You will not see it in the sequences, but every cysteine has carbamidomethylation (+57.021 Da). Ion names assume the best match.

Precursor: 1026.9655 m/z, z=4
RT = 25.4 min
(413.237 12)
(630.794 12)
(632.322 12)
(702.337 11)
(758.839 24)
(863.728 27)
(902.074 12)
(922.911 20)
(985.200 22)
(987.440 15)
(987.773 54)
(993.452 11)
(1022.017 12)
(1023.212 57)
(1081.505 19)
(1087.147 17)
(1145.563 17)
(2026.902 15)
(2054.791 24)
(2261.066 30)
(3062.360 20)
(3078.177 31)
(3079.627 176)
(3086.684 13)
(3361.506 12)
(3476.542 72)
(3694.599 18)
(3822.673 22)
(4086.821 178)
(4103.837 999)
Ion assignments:
ion	m/z
b4	413.24
y11^2+	630.79
y5	632.32
b13^2+	758.84
y23^3+	863.73
b16^2+	922.91
y26^3+	987.44
b10	1145.56
y20	2261.07
y29	3361.51
y30	3476.54
Sequence: GLLESEDCKLPCNPCATTNACDKPIGPCVTNPCVTR [possible]
Neutral mass: 4103.833 Da

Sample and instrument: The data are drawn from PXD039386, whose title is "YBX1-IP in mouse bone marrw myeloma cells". Taxon: Mus musculus. Conditions of this sample: material: bone marrow myeloma cells; treatment: immunoprecipitation with anti-YBX1 antibody; extract: YBX1 immunoprecipitate, in-gel trypsin digest. Digestion of the proteins employed trypsin. MS2 spectra: CID, acquired on Q Exactive HF.